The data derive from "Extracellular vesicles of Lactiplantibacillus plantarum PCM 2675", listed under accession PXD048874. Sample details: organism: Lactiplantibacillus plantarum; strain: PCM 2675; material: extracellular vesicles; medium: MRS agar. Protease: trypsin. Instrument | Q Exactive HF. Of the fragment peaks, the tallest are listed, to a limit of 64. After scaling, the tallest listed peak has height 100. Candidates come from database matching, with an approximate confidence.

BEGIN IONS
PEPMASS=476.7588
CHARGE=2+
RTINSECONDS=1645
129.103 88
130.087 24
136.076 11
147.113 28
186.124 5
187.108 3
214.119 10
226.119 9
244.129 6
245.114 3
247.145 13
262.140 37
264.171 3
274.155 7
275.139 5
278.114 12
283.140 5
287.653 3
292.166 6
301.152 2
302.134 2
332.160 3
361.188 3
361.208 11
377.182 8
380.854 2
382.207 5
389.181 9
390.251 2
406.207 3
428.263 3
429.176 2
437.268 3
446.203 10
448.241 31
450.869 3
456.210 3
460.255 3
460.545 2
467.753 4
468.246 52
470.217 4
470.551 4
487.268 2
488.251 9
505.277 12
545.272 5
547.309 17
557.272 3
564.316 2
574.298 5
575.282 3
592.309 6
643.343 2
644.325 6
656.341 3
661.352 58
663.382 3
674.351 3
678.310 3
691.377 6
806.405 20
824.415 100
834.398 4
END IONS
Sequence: KYNVSVDK (confidence 0.99)
Modified residues: none
Formula: C42H69N11O14
Theoretical neutral mass: 951.5025 Da
Precursor mass error: +0.5 ppm
Share of listed intensity explained: 87%
Cleavages seen: 7 of 7
Measured neutral mass: 951.503 Da
Termini: one end was not made by the enzyme
Residues whose order the peaks leave open: none
Matched peaks: y7 = 824.415; y1-H2O = 129.103; y6 = 661.352; parent-NH3²⁺ = 468.246; y2 = 262.140; y4 = 448.241; y1 = 147.113; y1-NH3 = 130.087; b7 = 806.405; y5 = 547.309; int YN = 278.114; b4 = 505.277; Y immonium = 136.076; y3 = 361.208; int NV = 214.119; b3-NH3 = 389.181; b4-NH3 = 488.251; int YNV = 377.182; y5²⁺ = 274.155; b5 = 592.309; b6 = 691.377; y2-H2O = 244.129; y6-NH3 = 644.325; b2 = 292.166; int NVS-H2O = 283.140; b2-NH3 = 275.139; int NV-CO = 186.124; b5-H2O = 574.298; parent-H2O²⁺ = 467.753; y2-NH3 = 245.114; b5-NH3 = 575.282; b3 = 406.207; a6 = 663.382; b6-NH3 = 674.351; b5-H2O²⁺ = 287.653; int VS = 187.108; a2 = 264.171; a5 = 564.316; int SVD = 302.134; int NVS = 301.152; b4-H2O = 487.268; y6-H2O = 643.343